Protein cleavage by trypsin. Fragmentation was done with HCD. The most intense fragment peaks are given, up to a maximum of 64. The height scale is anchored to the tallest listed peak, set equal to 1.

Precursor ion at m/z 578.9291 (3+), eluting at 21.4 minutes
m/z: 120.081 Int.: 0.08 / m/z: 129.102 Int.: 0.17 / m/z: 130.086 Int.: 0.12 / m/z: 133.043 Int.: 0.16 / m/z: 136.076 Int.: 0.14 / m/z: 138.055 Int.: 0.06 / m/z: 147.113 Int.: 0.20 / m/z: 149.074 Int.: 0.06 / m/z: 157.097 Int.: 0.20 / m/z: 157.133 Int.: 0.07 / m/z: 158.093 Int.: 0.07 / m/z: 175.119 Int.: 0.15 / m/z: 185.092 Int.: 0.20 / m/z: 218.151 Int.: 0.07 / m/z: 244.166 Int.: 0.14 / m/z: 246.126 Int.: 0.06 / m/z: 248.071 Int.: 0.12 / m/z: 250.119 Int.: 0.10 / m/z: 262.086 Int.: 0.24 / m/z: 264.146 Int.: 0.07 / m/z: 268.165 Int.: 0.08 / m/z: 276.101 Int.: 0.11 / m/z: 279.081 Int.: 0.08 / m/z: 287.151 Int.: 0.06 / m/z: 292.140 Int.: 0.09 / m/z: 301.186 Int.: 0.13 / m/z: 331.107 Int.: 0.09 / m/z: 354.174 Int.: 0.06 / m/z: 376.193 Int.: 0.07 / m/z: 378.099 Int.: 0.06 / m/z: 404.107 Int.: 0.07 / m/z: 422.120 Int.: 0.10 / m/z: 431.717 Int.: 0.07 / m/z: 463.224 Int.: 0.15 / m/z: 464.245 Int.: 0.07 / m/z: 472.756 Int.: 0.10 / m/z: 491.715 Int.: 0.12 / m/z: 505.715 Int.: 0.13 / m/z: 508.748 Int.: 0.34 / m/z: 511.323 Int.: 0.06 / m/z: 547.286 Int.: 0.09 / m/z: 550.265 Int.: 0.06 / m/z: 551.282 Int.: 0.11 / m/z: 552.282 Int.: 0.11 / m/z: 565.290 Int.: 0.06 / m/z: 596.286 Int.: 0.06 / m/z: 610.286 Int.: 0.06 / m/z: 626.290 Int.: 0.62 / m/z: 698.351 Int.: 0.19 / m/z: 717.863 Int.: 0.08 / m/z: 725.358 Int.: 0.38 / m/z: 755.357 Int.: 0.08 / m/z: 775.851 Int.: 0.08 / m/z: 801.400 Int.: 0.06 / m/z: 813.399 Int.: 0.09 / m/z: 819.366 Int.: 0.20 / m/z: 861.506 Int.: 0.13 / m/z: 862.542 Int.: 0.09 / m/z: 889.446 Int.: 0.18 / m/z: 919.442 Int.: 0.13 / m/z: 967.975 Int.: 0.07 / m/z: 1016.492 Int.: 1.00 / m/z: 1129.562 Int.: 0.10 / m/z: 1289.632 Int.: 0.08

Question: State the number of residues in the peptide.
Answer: Peptide length = 15 residues.

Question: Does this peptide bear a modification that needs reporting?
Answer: Yes, it is modified: carbamidomethylation on C3 and carbamidomethylation on C5.

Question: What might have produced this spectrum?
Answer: {"PSC(cam)TC(cam)LPGHVYSNSR": "99%"}

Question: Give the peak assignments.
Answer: y1 +R (175.119); y3 +NS (376.193); y4 +S (463.224); y5 +Y (626.290); y6 +V (725.358); y7++ +H (431.717); y8 +G (919.442); y9 +P (1016.492); y9++ (508.748); y10 +L (1129.562); y10++ (565.290); y13++ +C(cam)TC(cam) (775.851); y14++ +S (819.366); b2 +PS (185.092); b9++ (505.715); y1-NH3 (158.093); y6-H2O++ (354.174); a2 (157.097); int(SC(cam)) (248.071); int(C(cam)T) (262.086); int(LPG) (268.165); int(PGH) (292.140); int(C(cam)TC(cam)-H2O) (404.107); int(C(cam)TC(cam)) (422.120); Imm-C(cam) (133.043); Imm-Y (136.076)

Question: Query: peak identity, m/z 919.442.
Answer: m/z 919.442: y8, the last 8 residues (GHVYSNSR), charge 1+.

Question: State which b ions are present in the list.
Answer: b2 and b9.

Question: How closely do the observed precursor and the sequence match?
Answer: Calculated m/z 578.9277 implies an error of +2.4 ppm.

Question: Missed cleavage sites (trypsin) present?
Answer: No missed cleavages.